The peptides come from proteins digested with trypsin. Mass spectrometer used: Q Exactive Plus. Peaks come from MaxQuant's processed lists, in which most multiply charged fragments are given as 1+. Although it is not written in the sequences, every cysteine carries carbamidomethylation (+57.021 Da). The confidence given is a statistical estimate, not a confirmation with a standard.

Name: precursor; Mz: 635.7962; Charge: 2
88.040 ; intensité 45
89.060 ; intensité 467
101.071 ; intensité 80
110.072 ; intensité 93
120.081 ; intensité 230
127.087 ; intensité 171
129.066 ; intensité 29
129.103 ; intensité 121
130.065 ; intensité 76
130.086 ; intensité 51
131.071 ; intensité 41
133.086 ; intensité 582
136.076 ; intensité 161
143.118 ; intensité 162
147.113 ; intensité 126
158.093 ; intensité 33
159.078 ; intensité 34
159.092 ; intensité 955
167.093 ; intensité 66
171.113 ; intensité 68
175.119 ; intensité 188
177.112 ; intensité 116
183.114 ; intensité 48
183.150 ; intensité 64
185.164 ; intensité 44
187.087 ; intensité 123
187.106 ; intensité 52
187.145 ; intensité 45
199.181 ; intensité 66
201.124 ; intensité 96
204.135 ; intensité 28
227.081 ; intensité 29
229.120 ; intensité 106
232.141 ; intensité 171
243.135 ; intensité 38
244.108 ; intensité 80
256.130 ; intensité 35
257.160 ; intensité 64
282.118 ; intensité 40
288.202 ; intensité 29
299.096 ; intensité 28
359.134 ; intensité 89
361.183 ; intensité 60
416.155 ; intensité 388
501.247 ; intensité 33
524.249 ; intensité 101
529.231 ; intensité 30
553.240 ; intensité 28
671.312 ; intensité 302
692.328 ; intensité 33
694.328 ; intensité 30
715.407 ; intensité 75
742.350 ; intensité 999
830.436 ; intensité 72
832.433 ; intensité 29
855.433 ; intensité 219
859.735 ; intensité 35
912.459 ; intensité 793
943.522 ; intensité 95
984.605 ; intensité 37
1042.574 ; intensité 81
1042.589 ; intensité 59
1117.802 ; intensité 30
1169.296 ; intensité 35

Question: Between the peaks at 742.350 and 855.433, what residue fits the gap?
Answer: Difference 113.083, in line with leucine or isoleucine (L/I) (residue mass 113.084).

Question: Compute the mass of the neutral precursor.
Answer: 1269.578 Da; that is (m/z − 1.00728) times 2.

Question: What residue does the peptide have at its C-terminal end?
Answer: R (arginine).

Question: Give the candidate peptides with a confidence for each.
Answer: DGWGIAFYEGR (very high, 99%)

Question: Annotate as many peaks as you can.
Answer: a1 = 88.040; Imm-F = 120.081; Imm-Y = 136.076; internal-GI-CO = 143.118; y1-NH3 = 158.093; Imm-W = 159.092; internal-GI = 171.113; y1 = 175.119; y2 = 232.141; internal-GW = 244.108; b3 = 359.134; y3 = 361.183; b4 = 416.155; y4 = 524.249; y5 = 671.312; y6 = 742.350; y7 = 855.433; y8 = 912.459

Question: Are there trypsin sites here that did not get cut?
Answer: Count: 0.